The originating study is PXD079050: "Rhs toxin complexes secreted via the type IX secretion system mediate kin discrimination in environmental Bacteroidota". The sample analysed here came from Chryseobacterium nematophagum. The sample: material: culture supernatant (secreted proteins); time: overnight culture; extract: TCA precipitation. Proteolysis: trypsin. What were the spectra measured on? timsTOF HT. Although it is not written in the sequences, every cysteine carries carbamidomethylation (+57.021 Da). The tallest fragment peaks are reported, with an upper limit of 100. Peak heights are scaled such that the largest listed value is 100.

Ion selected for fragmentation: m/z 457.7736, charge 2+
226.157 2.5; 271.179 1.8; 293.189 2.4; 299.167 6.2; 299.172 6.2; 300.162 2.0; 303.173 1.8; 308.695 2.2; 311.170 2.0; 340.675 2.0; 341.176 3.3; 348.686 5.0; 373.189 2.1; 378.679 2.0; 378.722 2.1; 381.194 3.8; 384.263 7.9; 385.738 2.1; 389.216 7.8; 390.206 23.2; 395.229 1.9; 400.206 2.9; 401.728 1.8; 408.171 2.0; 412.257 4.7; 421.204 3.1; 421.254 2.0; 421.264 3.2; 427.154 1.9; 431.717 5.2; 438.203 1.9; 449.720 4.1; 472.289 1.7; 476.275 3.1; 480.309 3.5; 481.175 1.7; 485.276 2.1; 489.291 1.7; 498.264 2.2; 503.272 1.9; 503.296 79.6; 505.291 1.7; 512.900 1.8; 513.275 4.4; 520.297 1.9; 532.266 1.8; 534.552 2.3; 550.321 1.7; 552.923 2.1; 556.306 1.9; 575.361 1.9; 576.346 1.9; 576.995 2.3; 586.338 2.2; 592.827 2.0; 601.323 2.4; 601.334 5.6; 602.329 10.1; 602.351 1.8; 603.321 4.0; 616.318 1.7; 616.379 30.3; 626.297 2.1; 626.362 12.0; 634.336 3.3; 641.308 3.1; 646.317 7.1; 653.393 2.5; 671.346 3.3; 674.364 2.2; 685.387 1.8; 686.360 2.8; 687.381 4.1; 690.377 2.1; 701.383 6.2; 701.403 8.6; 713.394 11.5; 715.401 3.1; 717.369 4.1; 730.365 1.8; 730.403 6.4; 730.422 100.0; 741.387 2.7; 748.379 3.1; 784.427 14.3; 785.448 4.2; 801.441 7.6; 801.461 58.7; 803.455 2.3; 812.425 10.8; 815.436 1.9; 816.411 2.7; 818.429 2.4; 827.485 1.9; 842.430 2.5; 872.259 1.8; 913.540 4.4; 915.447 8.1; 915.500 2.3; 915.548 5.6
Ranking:
1. LANILSQR - confident, 99%
Modified residues: none | Monoisotopic mass: 913.5345 Da | Precursor error: -2.0 ppm | Matched intensity: 55% | Cleavages seen: 5 of 7 | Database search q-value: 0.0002 | Protein: Protein glutaminase domain-containing protein (D1632_06085, A0A3M7LCN2) | Position in protein: 144-151 | Residues whose order the peaks leave open: S6-R8
Fragment ions:
730.422	y6
503.296	y4
801.461	y7
616.379	y5
390.206	y3
784.427	y7-NH3
713.394	y6-NH3
384.263	a4
299.172	b3
412.257	b4
308.695	y5++
373.189	y3-NH3
395.229	b4-NH3
271.179	a3